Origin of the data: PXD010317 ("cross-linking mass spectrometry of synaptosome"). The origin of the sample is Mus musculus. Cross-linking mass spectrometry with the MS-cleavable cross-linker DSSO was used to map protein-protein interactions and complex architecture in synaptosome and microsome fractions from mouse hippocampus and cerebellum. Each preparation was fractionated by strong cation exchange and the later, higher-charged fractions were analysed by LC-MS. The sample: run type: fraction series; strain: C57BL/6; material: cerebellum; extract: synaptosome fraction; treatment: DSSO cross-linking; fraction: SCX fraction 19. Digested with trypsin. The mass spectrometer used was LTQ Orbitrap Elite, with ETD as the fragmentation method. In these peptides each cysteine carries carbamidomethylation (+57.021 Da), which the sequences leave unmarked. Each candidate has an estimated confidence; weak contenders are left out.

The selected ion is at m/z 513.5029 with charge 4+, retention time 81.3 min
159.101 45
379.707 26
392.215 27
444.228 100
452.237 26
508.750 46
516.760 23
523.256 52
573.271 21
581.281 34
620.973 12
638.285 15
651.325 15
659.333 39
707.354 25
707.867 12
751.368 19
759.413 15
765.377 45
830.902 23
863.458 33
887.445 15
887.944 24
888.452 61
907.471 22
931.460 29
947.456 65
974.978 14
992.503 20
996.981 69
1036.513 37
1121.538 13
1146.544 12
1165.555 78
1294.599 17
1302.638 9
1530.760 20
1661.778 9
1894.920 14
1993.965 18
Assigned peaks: 159.10 z1, 379.71 z7^2, 392.22 c4, 444.23 z8^2, 508.75 z9^2, 523.26 c5, 573.27 z10^2, 620.97 z16^3, 638.29 c6, 651.33 z11^2, 707.87 z12^2, 751.37 c7, 759.41 z7+H, 765.38 z13^2, 830.90 z14^2, 887.45 z8, 888.45 z8+H, 907.47 c8, 947.46 c17^2, 1036.51 c9, 1146.54 z10+H, 1165.56 c10, 1294.60 c11, 1302.64 z11+H, 1530.76 z13+H
Shortlist:
1) SSSLMDIREEELEGGSRR (secure, 99%)
Modifications: none; Formula: C81H139N27O33S; Precursor mass error: +3.7 ppm; From protein: Alsin (Als2, Q920R0); Order not fixed by the main ion series: S3-L4, L12-R17